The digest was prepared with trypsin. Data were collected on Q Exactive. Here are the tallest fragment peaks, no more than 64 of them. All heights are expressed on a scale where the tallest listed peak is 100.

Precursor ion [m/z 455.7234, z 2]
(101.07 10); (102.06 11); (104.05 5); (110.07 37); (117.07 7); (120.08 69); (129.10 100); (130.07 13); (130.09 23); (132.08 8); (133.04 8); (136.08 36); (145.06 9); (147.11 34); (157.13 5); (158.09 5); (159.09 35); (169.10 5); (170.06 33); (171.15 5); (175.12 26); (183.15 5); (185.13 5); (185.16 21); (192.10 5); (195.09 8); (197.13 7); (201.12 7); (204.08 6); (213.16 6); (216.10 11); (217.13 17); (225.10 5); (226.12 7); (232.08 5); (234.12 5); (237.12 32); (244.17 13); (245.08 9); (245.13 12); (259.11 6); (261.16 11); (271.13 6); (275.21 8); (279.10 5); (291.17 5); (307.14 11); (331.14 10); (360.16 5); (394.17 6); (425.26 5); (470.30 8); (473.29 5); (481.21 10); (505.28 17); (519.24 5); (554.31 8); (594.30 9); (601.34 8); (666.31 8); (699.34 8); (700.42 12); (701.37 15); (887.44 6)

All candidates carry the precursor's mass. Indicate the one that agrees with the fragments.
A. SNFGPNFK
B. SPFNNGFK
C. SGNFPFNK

Answer: C

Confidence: secure, 98%
Fragment assignments: {"117.07": "a2", "120.08": "Imm-F", "129.10": "y1-H2O", "130.09": "y1-NH3", "145.06": "b2", "147.11": "y1", "259.11": "b3", "261.16": "y2", "505.28": "y4"}